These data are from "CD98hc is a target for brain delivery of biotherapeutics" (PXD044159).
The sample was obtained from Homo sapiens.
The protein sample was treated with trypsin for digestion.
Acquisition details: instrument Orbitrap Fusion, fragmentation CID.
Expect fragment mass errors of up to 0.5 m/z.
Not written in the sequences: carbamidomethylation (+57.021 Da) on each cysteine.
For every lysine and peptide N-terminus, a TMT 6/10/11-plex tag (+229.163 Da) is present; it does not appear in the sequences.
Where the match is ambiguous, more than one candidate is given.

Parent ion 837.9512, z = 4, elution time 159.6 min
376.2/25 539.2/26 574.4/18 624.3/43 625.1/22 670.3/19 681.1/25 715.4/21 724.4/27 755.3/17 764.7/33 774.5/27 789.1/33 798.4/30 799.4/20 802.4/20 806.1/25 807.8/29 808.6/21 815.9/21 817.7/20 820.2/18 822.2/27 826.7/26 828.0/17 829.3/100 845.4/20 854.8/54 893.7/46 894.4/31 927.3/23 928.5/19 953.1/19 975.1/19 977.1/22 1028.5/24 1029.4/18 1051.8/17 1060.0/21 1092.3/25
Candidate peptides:
#1 KPVEGYDISFLITNFHTEQ[Deamidated]MYK, probability 70%
#2 KPVEGYDISFLITN[Deamidated]FHTEQMYK, probability 10%
#3 KPVEGYDISFLITNFHTEQMYK with an M+1 precursor, probability 10%
Organism: Homo sapiens
What each peak is, assuming the first:
  854.8 b(11)++
  624.3 b(7)++
  798.4 b(10)++
  724.4 b(9)++
  539.2 y(2)+
  1092.3 b(15)++
  681.1 b(8)++
  376.2 y(1)+
  670.3 y(3)+
  1051.8 y(15)++